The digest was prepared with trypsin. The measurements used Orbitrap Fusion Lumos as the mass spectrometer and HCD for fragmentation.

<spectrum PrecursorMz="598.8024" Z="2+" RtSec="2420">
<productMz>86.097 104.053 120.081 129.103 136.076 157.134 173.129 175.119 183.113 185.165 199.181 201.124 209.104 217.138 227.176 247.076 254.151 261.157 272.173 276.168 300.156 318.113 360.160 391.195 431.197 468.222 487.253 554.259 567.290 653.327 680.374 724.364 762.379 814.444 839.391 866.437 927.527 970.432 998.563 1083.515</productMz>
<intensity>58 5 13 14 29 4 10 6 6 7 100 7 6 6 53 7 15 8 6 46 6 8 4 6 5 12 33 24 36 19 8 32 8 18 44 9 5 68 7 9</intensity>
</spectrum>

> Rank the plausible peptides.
{"ILMDAVYDTR": "99%"}

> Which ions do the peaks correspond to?
175.119 [y1], 276.168 [y2], 391.195 [y3], 554.259 [y4], 653.327 [y5], 724.364 [y6], 839.391 [y7], 970.432 [y8], 1083.515 [y9], 227.176 [b2], 199.181 [a2], 247.076 [MD internal], 318.113 [MDA internal], 360.160 [LMD internal], 431.197 [LMDA internal], 86.097 [immonium L/I], 104.053 [immonium M], 136.076 [immonium Y]
Probably mixed in: HASTAVIADYFQPENK (3+), giving 209.104 [b2], 261.157 [y2], 468.222 [b5], 487.253 [y4], 567.290 [b6], 680.374 [b7], 762.379 [y6], 866.437 [b9]